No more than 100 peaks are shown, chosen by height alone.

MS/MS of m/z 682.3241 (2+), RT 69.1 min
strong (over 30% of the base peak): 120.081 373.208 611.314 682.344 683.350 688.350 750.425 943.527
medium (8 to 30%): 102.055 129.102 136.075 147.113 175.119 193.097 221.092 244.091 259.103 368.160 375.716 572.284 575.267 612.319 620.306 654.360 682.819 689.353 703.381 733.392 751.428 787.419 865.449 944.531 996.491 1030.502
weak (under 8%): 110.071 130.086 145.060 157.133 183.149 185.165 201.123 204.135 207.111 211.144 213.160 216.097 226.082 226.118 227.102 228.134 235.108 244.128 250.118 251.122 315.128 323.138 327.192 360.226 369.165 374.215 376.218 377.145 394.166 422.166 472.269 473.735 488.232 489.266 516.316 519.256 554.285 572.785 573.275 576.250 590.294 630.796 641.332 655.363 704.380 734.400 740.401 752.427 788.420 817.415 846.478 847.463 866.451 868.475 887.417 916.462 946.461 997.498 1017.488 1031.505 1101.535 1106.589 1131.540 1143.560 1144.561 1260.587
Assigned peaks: 175.119 y1 +R | 516.316 y4 +EVL | 327.192 y5++ +H | 750.425 y6 +P | 375.716 y6++ | 865.449 y7 +D | 996.491 y8 +M | 1143.560 y9 +F | 572.284 y9++ | 221.092 b2 +GY | 368.160 b3 +F | 733.392 y6-NH3 | 193.097 a2 | 102.055 imm(E) | 110.071 imm(H) | 120.081 imm(F) | 136.075 imm(Y) | 369.165 b3 13C | 376.218 y6++ 13C | 572.785 y9++ 13C | 734.400 y6-NH3 13C | 751.428 y6 13C | 752.427 y6 13C2 | 866.451 y7 13C | 997.498 y8 13C | 1144.561 y9 13C
Sequence: GYFMDPHEVLR (confidence 0.99)
Chemical formula: C62H90N16O17S
Monoisotopic mass: 1362.6391 Da
Source protein: GTP cyclohydrolase 1 (folE, A0A139LST1)
Position in protein: 52-62
Species: Bacteroides intestinalis
Another precursor seems to contribute: DKFQAINEANEVLSDPEK/3 at m/z 683.00, with 147.113 y1 | 244.128 b2 | 373.208 y3 | 488.232 y4 | 519.256 b4 | 575.267 y5 | 590.294 b5 | 688.350 y6 | 703.381 b6 | 787.419 y7 | 817.415 b7 | 916.462 y8 | 946.461 b8 | 1030.502 y9 | 1101.535 y10 | 1131.540 b10 | 1260.587 b11

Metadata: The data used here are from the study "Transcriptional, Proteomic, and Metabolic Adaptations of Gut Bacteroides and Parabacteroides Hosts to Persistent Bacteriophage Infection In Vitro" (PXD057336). Proteolysis: trypsin. Tandem mass spectra were obtained on Orbitrap Exploris 480 by means of HCD fragmentation.